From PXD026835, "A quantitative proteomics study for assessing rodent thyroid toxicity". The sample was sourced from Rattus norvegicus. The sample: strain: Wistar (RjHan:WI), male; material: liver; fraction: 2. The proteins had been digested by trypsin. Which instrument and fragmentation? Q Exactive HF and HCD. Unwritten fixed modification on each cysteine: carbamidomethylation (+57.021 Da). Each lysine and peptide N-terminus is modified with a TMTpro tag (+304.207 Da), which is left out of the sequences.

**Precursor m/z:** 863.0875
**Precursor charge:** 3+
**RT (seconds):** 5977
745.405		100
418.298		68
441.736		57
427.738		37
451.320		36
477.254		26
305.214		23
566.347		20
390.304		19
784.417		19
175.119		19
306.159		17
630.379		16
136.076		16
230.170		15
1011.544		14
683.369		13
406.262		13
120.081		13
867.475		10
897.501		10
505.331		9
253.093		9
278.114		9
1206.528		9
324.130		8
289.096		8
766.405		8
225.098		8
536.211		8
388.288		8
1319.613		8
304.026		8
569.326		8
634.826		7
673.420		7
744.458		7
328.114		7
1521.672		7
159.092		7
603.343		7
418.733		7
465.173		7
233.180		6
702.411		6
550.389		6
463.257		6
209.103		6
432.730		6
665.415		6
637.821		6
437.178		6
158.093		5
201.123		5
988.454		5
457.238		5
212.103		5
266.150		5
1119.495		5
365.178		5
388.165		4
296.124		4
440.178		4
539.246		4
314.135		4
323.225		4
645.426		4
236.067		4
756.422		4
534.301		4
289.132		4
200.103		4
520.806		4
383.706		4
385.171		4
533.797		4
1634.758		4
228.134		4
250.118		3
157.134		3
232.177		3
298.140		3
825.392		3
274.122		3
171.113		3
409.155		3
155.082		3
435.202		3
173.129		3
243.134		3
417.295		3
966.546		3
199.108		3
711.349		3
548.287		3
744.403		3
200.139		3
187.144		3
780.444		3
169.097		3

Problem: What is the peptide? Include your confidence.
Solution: {"IPDDHAISDLSMYNYIEMR": 0.99}

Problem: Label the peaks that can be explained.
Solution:
175.119: y1
306.159: y2
435.202: y3
548.287: y4
711.349: y5
825.392: y6
988.454: y7
1119.495: y8
1206.528: y9
1319.613: y10
1521.672: y12
1634.758: y13
418.298: b1
630.379: b3
745.405: b4
441.736: b5++
477.254: b6++
533.797: b7++
634.826: b9++
158.093: y1-NH3
289.132: y2-NH3
432.730: b5-H2O++
390.304: a1
173.129: int IS-CO
201.123: int IS
209.103: int HA
225.098: int DH-CO
243.134: int IE
250.118: int YN-CO
253.093: int DH
278.114: int YN
324.130: int DHA
328.114: int PDD
409.155: int MYN
465.173: int PDDH
536.211: int PDDHA
136.076: imm(Y)
305.214: intact tag
534.301: b7++ 13C

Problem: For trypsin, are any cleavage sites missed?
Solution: The peptide contains none.

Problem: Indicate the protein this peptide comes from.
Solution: Kynurenine 3-monooxygenase (Kmo, O88867), residues 350 to 368.

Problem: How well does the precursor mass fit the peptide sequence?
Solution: m/z (calc) = 863.0879; error = -0.5 ppm.

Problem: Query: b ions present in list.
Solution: b1, b3, b4, b5, b6, b7 and b9.